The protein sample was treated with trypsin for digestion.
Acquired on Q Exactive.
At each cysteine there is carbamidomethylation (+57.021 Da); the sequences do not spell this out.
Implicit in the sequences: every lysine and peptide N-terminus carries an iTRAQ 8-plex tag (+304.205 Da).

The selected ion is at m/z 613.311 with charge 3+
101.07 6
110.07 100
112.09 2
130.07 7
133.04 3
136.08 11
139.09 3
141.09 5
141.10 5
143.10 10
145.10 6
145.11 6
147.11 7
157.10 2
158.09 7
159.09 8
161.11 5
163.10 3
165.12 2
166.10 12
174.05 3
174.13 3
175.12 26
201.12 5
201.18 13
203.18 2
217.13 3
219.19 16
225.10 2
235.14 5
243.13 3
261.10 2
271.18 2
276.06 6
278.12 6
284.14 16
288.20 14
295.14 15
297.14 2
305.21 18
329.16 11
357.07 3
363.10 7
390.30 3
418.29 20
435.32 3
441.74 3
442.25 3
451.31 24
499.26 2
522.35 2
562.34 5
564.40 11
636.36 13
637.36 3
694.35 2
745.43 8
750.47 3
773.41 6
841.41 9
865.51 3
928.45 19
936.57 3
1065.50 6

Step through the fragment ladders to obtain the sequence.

Neutral mass 1836.911 Da (precursor m/z 613.311, 3+).

y ions, from the C-terminus, starting at water plus a proton (19.018):
y1 175.12: +156.10 = R
y2 288.20: +113.08 = L/I
y? 694.35: +406.15 = a gap that this step does not resolve
y? 841.41: +147.06 = F
y? 928.45: +87.04 = S
y? 1065.50: +137.05 = H
Difference between MH+ and the last y ion: 772.42 = a gap that this step does not resolve

The b ladder begins at 1.007 (a proton) and is read from the N-terminus:
b1 418.29: +417.28 = L/I with the terminal +304.21
b? 636.36: +218.07 = a gap, perhaps A + M(+15.99), or M + S
b? 773.41: +137.05 = H

The steps fix L[gap 218.07]HHSF[gap 406.15]LR, where a mass stands for residues that they leave open. L stands for leucine or isoleucine, which have the same mass.

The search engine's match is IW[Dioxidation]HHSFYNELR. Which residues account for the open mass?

Gap 218.07 -> W[Dioxidation] (218.069)
Gap 406.15 -> YNE (406.149)
The peptide's calculated mass is 1836.921 Da.

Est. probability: 90%
Ions assigned: 110.07 Imm-H, 175.12 y1, 418.29 b1, 928.45 y7, 288.20 y2, 636.36 b2, 136.08 Imm-Y, 841.41 y6, 745.43 a3, 159.09 Imm-W, 158.09 y1-NH3, 773.41 b3, 1065.50 y8, 243.13 internal EL, 390.30 a1, 112.09 Imm-R-NH3, 271.18 y2-NH3, 694.35 y5, 499.26 b5++, 225.10 internal HS